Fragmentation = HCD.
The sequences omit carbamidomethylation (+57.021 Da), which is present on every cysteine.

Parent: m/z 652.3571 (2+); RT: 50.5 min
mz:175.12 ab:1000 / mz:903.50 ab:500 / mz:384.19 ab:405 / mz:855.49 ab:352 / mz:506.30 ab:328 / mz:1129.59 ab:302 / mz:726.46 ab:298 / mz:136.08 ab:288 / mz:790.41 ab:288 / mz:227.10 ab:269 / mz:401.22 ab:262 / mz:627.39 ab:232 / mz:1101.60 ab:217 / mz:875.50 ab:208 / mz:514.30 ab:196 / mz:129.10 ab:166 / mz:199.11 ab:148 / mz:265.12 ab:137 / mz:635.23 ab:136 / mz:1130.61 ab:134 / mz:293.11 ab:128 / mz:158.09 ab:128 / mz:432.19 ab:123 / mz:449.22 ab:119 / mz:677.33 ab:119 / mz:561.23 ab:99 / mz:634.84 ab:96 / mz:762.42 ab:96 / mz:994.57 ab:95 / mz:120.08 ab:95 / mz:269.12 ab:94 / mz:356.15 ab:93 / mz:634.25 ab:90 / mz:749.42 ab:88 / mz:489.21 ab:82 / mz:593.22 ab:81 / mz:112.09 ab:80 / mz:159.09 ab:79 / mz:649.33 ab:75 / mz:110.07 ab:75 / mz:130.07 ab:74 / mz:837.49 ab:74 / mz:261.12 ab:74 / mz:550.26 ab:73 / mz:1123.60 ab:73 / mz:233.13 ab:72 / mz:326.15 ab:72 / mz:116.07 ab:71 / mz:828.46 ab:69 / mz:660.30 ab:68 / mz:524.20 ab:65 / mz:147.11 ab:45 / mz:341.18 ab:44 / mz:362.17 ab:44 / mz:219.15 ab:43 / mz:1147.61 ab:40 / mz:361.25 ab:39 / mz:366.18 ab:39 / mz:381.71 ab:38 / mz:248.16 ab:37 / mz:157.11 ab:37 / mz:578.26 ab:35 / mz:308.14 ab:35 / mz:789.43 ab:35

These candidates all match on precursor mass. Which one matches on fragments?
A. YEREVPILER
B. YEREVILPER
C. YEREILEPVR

YEREVILPER, listed as B. Matched b and y ions per candidate: 10 for A, 14 for B and 8 for C.

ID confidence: 0.99
Interpreted peaks:
* 175.12 = y1
* 401.22 = y3
* 514.30 = y4
* 627.39 = y5
* 726.46 = y6
* 855.49 = y7
* 506.30 = y8 2+
* 293.11 = b2
* 449.22 = b3
* 578.26 = b4
* 677.33 = b5
* 790.41 = b6
* 903.50 = b7
* 1129.59 = b9
* 157.11 = y1-H2O
* 158.09 = y1-NH3
* 384.19 = y3-NH3
* 837.49 = y7-H2O
* 994.57 = y8-NH3
* 1123.60 = y9-NH3
* 432.19 = b3-NH3
* 561.23 = b4-NH3
* 660.30 = b5-NH3
* 265.12 = a2
* 550.26 = a4
* 649.33 = a5
* 762.42 = a6
* 875.50 = a7
* 1101.60 = a9
* 199.11 = int(PE-CO)
* 227.10 = int(PE)
* 112.09 = immonium R-NH3
* 136.08 = immonium Y